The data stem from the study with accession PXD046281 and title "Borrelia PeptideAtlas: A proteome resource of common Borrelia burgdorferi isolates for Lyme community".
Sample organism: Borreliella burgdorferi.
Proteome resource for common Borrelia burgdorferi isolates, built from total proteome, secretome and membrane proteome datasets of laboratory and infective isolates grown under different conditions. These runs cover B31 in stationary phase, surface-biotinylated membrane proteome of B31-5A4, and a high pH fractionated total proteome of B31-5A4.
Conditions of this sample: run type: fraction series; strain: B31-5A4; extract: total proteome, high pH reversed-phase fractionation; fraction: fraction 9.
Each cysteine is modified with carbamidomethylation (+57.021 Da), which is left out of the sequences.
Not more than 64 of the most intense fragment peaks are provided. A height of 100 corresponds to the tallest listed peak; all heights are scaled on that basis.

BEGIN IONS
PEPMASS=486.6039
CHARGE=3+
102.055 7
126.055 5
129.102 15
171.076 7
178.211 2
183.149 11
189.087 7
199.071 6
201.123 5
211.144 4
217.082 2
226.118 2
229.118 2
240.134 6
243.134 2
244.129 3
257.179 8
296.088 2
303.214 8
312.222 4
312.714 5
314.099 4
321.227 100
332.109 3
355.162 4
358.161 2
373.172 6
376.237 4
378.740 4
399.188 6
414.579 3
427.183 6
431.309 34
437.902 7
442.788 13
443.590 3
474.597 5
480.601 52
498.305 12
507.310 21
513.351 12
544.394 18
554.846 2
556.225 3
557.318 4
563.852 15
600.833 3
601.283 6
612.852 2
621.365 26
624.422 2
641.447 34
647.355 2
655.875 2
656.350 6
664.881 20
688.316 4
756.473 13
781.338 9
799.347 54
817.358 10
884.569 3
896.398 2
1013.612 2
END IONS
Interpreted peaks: no assignments
Candidate sequences: not identified
Precursor neutral mass: 1456.790 Da